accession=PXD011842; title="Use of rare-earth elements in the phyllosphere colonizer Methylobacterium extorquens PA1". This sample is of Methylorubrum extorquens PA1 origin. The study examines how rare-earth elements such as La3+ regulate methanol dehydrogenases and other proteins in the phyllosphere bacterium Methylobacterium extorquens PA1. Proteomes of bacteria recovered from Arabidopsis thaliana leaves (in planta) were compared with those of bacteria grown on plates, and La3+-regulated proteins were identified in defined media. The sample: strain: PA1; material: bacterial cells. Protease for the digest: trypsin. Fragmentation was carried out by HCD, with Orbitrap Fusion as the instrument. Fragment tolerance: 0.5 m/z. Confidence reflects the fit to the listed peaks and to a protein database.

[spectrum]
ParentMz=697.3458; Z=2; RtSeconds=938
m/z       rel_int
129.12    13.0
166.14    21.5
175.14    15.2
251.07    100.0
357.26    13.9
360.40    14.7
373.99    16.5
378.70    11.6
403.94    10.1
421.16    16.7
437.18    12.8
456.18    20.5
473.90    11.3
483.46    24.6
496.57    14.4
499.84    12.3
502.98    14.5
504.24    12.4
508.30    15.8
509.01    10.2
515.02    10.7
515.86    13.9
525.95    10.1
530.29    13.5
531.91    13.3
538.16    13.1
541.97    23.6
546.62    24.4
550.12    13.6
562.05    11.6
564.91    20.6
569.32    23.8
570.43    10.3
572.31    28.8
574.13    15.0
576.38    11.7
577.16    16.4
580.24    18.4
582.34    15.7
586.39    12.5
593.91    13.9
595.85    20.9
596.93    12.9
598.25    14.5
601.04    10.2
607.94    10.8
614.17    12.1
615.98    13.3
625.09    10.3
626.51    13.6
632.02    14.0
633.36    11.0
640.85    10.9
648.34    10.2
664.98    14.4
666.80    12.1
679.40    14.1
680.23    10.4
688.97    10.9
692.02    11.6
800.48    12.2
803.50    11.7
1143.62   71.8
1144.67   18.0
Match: LHPDQGGSVEGAAR
Confidence: firm, 99%
Mods: none | Precursor error: +1.8 ppm | Bonds covered: 5 of 13 | Source protein: DnaJ domain-containing protein (KEC54_27355, A0AAX3WHP4) | Position in protein: 205-218 | Organism: Methylorubrum extorquens | Precursor neutral mass: 1392.677 Da
Matched peaks:
* 175.14 = y1+
* 251.07 = b2+
* 373.99 = y4+ or y8++
* 572.31 = y12++
* 574.13 = b5-NH3+
* 640.85 = y13++
* 648.34 = b6+
* 803.50 = y9+
* 1143.62 = y12+
* 1144.67 = y12+ M+1